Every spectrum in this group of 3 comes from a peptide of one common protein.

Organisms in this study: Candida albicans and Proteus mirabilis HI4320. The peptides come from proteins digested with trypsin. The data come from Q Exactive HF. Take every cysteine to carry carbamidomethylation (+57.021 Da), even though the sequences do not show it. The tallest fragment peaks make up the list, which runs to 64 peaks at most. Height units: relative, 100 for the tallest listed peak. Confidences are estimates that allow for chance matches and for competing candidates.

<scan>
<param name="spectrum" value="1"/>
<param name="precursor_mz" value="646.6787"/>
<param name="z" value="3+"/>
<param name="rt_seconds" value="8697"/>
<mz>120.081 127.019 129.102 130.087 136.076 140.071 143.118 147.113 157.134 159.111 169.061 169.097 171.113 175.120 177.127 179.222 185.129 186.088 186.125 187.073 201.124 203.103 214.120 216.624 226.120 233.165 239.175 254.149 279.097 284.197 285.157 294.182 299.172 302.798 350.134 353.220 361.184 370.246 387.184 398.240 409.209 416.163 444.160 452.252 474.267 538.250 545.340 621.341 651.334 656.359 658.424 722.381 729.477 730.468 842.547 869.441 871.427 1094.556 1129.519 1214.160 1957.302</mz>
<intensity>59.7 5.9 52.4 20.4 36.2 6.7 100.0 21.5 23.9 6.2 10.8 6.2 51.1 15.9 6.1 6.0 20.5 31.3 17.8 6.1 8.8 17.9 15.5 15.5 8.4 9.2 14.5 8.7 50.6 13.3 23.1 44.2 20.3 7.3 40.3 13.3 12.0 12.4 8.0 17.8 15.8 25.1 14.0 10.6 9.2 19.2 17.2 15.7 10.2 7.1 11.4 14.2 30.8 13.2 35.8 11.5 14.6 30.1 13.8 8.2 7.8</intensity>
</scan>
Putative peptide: VAIANVLKEEGYIEDFK
Chance of being right: 99%
Assignments:
- Imm-F, 120.081
- y1-H2O+, 129.102
- y1-NH3+, 130.087
- Imm-Y, 136.076
- a2+, 143.118
- y1+, 147.113
- b2+, 171.113
- b3+, 284.197
- internal ANV, 285.157
- y2+, 294.182
- internal IAN, 299.172
- internal EGY, 350.134
- internal IANV, 398.240
- y3+, 409.209
- b5-NH3+, 452.252
- y4+, 538.250
- y5+, 651.334
- y7+, 871.427
- y9+, 1129.519

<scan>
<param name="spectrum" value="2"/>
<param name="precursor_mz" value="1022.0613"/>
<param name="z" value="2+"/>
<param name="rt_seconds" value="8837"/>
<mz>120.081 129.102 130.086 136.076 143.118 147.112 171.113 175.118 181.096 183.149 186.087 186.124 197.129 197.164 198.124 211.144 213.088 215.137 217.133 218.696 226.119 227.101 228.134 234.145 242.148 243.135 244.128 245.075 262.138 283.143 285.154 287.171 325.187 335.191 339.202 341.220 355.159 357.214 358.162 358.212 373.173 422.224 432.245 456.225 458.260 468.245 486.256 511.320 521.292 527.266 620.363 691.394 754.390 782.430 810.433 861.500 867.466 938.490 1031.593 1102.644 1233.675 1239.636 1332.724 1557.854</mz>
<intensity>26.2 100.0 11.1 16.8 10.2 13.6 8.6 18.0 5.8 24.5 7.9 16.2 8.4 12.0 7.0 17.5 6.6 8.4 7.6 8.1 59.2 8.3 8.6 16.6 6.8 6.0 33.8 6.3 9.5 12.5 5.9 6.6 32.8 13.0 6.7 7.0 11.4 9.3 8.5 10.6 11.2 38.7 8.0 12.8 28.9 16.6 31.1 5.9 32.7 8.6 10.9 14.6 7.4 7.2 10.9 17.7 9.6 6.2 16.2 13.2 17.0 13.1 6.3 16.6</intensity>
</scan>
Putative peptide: KDELPQVMAGLGIAVVSTSK
Chance of being right: 99%
Assignments:
- y1-H2O+, 129.102
- y1-NH3+, 130.086
- internal GL-CO, 143.118
- y1+, 147.112
- internal GL, 171.113
- internal LP-CO, 183.149
- internal LP, 211.144
- internal EL-CO, 215.137
- b2-H2O+, 226.119
- b2-NH3+, 227.101
- internal QV, 228.134
- y2+, 234.145
- internal AGL, 242.148
- internal EL, 243.135
- b2+, 244.128
- internal DE, 245.075
- internal PQV, 325.187
- y3+, 335.191
- internal LPQ, 339.202
- internal GLGI, 341.220
- b3-H2O+, 355.159
- internal AVVS, 357.214
- internal DEL, 358.162
- b3+, 373.173
- y4+, 422.224
- internal PQVM, 456.225
- a4+, 458.260
- b4-H2O+, 468.245
- b4+, 486.256
- y5+, 521.292
- internal PQVMA, 527.266
- y6+, 620.363
- y7+, 691.394
- b7+, 810.433
- y9+, 861.500
- y11+, 1031.593
- y12+, 1102.644
- y13+, 1233.675
- b12+, 1239.636
- y16+, 1557.854

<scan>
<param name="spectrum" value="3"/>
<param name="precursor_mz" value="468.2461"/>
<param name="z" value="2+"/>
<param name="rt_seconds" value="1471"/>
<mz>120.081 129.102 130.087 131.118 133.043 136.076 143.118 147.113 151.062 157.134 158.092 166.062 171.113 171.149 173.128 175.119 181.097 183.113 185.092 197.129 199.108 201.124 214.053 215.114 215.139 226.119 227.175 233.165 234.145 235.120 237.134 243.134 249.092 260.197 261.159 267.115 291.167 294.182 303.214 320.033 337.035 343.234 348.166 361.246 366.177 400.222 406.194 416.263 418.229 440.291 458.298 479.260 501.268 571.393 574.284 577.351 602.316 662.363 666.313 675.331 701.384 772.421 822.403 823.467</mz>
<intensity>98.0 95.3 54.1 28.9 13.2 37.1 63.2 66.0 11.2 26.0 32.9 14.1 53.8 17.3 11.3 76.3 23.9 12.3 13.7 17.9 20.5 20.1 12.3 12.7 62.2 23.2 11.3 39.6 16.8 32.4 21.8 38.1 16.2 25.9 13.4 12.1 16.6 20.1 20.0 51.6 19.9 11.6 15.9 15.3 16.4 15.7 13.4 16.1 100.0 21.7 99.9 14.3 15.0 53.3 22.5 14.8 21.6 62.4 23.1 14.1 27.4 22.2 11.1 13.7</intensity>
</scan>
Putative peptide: VAVTM(+15.99)PSSK
Chance of being right: 99%
Assignments:
- y1-H2O+, 129.102
- y1-NH3+, 130.087
- a2+, 143.118
- y1+, 147.113
- b2+, 171.113
- y2+, 234.145
- y4-H2O+, 400.222
- y4+, 418.229
- y5-CH4SO+, 501.268
- y6-CH4SO+, 602.316
- y6+, 666.313
- y7-CH4SO+, 701.384
- y8-CH4SO+, 772.421
Probably co-isolated: LEVHPTLK, 2+, precursor 468.78. Ions: b2+ 243.134, y2+ 260.197, y3+ 361.246, y4+ 458.298, b4+ 479.260, y7+ 823.467

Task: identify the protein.
Small ribosomal subunit protein uS8 (rpsH, B4F1J8, Proteus mirabilis).

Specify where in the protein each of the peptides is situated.
VAVTMPSSK (23-31), VAIANVLKEEGYIEDFK (34-50), KDELPQVMAGLGIAVVSTSK (89-108).

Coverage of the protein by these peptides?
Residue count: 46 covered of 130 total (35%).